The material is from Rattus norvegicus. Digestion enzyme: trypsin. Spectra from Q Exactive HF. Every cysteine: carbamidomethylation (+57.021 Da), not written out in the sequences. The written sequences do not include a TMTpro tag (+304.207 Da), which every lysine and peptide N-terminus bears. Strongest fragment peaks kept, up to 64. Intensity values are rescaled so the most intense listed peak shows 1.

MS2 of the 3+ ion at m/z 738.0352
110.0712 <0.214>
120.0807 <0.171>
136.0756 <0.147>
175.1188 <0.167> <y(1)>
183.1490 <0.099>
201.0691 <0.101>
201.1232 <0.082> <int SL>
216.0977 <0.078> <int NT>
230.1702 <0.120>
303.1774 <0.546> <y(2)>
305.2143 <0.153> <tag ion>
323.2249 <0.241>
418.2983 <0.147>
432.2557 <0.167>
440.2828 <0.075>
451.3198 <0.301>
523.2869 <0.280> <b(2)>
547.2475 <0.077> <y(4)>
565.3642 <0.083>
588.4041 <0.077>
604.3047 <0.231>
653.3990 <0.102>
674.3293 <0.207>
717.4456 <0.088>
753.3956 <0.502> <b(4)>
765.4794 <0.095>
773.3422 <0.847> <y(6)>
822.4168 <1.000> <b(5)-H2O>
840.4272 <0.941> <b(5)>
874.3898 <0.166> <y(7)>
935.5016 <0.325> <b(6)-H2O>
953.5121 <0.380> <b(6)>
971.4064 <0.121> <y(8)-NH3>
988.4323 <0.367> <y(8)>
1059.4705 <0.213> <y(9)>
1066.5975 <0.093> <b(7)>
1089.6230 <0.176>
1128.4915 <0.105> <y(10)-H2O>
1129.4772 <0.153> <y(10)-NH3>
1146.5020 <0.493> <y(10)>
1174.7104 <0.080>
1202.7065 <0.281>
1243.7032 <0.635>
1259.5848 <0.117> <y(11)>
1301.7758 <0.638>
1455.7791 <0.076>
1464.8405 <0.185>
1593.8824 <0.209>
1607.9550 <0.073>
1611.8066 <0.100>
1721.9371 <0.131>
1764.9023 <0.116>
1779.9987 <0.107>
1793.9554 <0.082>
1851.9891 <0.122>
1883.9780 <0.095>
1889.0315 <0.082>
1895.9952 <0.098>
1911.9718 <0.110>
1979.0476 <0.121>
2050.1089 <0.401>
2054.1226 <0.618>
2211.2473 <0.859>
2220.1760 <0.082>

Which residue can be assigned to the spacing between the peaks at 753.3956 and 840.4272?
The spacing of 87.0316 matches serine (S), whose residue mass is 87.0320.

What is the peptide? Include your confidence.
SMVMSLLSANTPEEDQR (0.99)

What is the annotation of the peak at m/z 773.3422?
The peak at m/z 773.3422 belongs to y(6), i.e. the last 6 residues (PEEDQR), charge 1+.

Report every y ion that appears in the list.
y1, y2, y4, y6, y7, y8, y9, y10 and y11.

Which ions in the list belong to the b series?
b2, b4, b5, b6 and b7.